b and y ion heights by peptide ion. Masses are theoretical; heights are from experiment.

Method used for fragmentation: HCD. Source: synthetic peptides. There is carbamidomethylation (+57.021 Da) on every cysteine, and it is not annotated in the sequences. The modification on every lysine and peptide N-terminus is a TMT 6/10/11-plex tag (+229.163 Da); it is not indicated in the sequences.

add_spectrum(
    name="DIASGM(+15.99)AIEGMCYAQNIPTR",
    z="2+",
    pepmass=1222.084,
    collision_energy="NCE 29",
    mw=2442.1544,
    peakList={1190.592: (999, "b10"), 373.219: (70, "y3"), 345.197: (50, "b1"), 458.281: (40, "b2"), 529.318: (40, "b3"), 1133.571: (30, "b9"), 1310.598: (30, "y11"), 1439.641: (30, "y12"), 616.350: (20, "b4"), 891.444: (20, "b7"), 1004.528: (20, "b8"), 175.119: (10, "y1"), 600.346: (10, "y5"), 673.372: (10, "b5"), 820.407: (10, "b6"), 1122.536: (10, "y9"), 1321.633: (10, "b11"), 1623.762: (10, "y14")}
)

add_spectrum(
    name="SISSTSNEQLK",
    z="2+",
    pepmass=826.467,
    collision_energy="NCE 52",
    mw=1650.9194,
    peakList={317.202: (999, "b1"), 376.276: (310, "y1"), 430.286: (310, "b2"), 517.318: (230, "b3"), 604.350: (140, "b4"), 489.360: (60, "y2"), 705.398: (50, "b5"), 906.473: (50, "b7"), 792.430: (30, "b6")}
)

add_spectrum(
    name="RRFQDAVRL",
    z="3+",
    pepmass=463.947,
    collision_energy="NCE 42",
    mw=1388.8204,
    peakList={466.767: (999, "b5++"), 345.224: (789, "b3++"), 502.285: (289, "b6++"), 458.309: (263, "y4"), 502.785: (197, "y8++"), 573.336: (184, "y5"), 409.253: (171, "b4++"), 386.271: (118, "b1"), 132.102: (105, "y1"), 288.203: (92, "y2"), 387.271: (92, "y3"), 848.462: (79, "y7"), 701.394: (66, "y6"), 271.690: (53, "b2++"), 193.639: (26, "b1++")}
)

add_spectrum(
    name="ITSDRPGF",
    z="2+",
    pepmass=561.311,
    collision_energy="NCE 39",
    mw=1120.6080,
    peakList={401.735: (999, "b5++"), 320.160: (859, "y3"), 646.361: (839, "b4"), 476.262: (759, "y4"), 779.368: (519, "y7"), 343.254: (470, "b1"), 444.302: (260, "b2"), 531.334: (190, "b3"), 478.772: (130, "b7++"), 166.086: (120, "y1"), 678.321: (110, "y6"), 223.108: (70, "y2"), 450.261: (70, "b6++"), 591.289: (50, "y5"), 802.462: (30, "b5")}
)

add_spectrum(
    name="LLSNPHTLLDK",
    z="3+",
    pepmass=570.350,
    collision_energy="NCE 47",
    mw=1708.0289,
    peakList={657.413: (999, "b4"), 376.276: (569, "y1"), 543.370: (450, "b3"), 343.254: (410, "b1"), 456.338: (340, "b2"), 491.303: (230, "y2"), 604.387: (210, "y3"), 717.471: (130, "y4"), 818.518: (90, "y5"), 446.266: (40, "b6++"), 496.790: (30, "b7++"), 754.466: (30, "b5"), 955.577: (10, "y6")}
)

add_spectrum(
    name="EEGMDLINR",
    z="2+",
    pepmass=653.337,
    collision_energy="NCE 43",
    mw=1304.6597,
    peakList={791.344: (999, "b5"), 515.330: (549, "y4"), 175.119: (470, "y1"), 359.213: (250, "b1"), 545.277: (200, "b3"), 904.428: (170, "b6"), 488.255: (140, "b2"), 676.317: (140, "b4"), 289.162: (90, "y2"), 818.419: (90, "y7"), 402.246: (80, "y3"), 947.461: (60, "y8"), 630.357: (30, "y5"), 1017.512: (20, "b7")}
)

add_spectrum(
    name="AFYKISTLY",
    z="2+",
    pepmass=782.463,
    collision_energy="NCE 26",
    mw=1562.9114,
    peakList={691.926: (999, "b8++"), 635.384: (490, "b7++"), 541.344: (190, "b5++"), 584.860: (180, "b6++"), 301.207: (120, "b1"), 1263.719: (120, "y8"), 484.802: (80, "b4++"), 1116.650: (80, "y7"), 953.587: (60, "y6"), 448.276: (50, "b2"), 611.339: (50, "b3"), 968.597: (30, "b4"), 1081.681: (30, "b5"), 295.165: (20, "y2")}
)

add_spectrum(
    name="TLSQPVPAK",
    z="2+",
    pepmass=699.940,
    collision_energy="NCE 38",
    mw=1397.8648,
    peakList={544.366: (999, "y3"), 659.393: (390, "b4"), 740.487: (370, "y5"), 331.218: (250, "b1"), 531.334: (230, "b3"), 376.276: (220, "y1"), 444.302: (180, "b2"), 855.514: (180, "b6"), 643.434: (60, "y4"), 756.445: (60, "b5"), 955.577: (50, "y7"), 447.313: (30, "y2"), 1068.661: (30, "y8"), 868.545: (20, "y6"), 1023.604: (20, "b8")}
)